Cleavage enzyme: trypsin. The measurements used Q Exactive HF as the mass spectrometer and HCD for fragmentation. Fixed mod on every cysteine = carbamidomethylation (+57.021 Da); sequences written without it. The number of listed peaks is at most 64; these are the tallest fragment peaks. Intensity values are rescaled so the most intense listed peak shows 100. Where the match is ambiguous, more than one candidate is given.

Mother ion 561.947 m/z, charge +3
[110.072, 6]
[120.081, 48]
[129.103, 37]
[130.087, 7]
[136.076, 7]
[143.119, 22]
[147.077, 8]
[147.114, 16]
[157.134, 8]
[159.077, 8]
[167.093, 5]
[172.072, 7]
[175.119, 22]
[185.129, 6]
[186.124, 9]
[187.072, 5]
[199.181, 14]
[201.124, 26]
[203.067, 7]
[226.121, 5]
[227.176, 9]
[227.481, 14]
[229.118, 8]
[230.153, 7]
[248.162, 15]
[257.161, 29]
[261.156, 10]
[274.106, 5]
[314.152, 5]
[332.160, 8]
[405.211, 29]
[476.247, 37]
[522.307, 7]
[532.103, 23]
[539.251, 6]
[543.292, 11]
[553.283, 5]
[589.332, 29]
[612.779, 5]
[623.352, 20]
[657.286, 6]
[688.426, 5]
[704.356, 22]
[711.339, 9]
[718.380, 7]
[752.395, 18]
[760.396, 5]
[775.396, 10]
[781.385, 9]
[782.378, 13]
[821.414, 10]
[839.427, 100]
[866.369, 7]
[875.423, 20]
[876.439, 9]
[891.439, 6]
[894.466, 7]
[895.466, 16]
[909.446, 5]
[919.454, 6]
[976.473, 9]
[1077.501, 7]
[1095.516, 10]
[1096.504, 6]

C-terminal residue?
Lysine, written K.

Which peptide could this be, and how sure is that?
1) KTPSFFGGSADLAGSNK: 99%

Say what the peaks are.
147.114,y1
261.156,y2
405.211,y4
476.247,y5
589.332,y6
704.356,y7
775.396,y8
919.454,y10
976.473,y11
230.153,b2
909.446,b9
1095.516,b11
129.103,y1-H2O
130.087,y1-NH3
543.292,b5-H2O
891.439,b9-H2O
1077.501,b11-H2O
539.251,b11-H2O^2
274.106,int SAD
314.152,int PSF-H2O
332.160,int PSF
120.081,imm(F)